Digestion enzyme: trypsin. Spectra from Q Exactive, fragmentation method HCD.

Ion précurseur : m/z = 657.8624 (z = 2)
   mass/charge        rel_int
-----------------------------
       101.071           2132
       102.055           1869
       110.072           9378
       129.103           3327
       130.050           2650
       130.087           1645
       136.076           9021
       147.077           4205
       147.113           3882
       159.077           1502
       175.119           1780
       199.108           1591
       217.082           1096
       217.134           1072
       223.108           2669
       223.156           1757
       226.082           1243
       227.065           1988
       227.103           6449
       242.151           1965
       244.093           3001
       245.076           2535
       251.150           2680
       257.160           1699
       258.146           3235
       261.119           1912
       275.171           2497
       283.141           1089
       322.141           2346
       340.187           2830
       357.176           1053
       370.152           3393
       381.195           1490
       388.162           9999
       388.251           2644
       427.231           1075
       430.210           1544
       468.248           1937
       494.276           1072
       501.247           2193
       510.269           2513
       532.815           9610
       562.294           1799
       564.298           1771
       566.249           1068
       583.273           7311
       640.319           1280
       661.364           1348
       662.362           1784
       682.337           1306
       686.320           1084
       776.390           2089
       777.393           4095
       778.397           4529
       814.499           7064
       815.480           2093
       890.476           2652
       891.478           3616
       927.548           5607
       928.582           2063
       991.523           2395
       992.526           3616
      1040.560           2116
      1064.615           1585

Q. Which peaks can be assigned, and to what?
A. 101.071 = Imm-Q; 110.072 = Imm-H; 129.103 = y1-H2O; 130.087 = y1-NH3; 136.076 = Imm-Y; 147.113 = y1; 223.108 = a2; 257.160 = y2-H2O; 258.146 = y2-NH3; 275.171 = y2; 370.152 = b3-H2O; 388.162 = b3; 388.251 = y3; 427.231 = int. LGQQ; 501.247 = b4; 532.815 = y9(2+); 686.320 = b6; 927.548 = y8; 1040.560 = b9; 1064.615 = y9

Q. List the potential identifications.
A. {"SYHLGQQILQK": "confident, 99%"}

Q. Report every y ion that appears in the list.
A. y1, y2, y3, y8 and y9.

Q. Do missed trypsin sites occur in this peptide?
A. Zero.

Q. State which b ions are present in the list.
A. b3, b4, b6 and b9.